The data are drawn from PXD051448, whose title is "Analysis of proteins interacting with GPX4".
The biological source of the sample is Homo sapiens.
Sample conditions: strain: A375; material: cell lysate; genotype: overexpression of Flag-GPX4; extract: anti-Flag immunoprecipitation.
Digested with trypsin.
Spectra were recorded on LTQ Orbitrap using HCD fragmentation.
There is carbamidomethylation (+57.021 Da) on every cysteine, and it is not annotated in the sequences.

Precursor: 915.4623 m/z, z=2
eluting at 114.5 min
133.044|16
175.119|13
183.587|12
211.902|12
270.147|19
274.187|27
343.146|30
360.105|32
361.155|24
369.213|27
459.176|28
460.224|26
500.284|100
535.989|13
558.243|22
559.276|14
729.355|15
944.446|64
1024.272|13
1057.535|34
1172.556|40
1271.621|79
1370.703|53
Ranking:
1. VTCVVVDISQNDPEVR: 99%
Mods: only the fixed ones
Theoretical neutral mass: 1828.8989 Da
Intensity explained: 73%
Bond coverage: 10 of 15
Precursor neutral mass: 1828.910 Da
Fragment ions:
mz,ion
133.044,imm(C(cam))
175.119,y1
274.187,y2
343.146,b3-H2O
361.155,b3
460.224,b4
500.284,y4
729.355,y6
944.446,y8
1057.535,y9
1172.556,y10
1271.621,y11
1370.703,y12